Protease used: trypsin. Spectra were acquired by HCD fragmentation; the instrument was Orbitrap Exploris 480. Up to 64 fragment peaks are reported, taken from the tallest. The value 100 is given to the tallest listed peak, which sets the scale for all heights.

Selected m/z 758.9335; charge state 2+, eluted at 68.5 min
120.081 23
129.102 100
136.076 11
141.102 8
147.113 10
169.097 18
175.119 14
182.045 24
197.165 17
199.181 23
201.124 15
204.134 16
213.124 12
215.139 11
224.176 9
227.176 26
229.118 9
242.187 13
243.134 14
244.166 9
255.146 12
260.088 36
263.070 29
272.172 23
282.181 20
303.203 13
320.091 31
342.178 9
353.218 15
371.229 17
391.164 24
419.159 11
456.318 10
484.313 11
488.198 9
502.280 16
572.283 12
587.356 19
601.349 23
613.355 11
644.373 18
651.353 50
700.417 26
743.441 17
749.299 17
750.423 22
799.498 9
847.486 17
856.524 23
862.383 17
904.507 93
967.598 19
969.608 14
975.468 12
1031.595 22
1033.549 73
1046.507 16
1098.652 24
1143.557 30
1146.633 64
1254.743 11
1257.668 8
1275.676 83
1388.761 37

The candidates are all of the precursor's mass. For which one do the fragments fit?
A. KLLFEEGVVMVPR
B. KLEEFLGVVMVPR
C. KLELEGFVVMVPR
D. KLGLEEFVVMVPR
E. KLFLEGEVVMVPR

Selected: C, KLELEGFVVMVPR. Matched fragment ions of the b and y series: 9 for A, 10 for B, 14 for C, 10 for D and 9 for E.

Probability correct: 99%
Interpreted peaks:
mz,ion
120.081,imm F
175.119,y1
215.139,int LE-CO
224.176,b2-H2O
242.187,b2
243.134,int LE
255.146,y2-NH3
272.172,y2
353.218,b3-H2O
371.229,b3
456.318,a4
484.313,b4
502.280,y4
601.349,y5
613.355,b5
700.417,y6
750.423,precursor-NH3++
847.486,y7
904.507,y8
1033.549,y9
1257.668,y11-H2O
1275.676,y11
1388.761,y12
Apparently also in the isolation window: DM(ox)GVEILVNQVVGK, 2+, precursor 758.91. Ions: y1 147.113, y2 204.134, b2 263.070, y3 303.203, b3 320.091, b4 419.159, y6 644.373, y7 743.441, y8 856.524, y9 969.608, y10 1098.652, y12 1254.743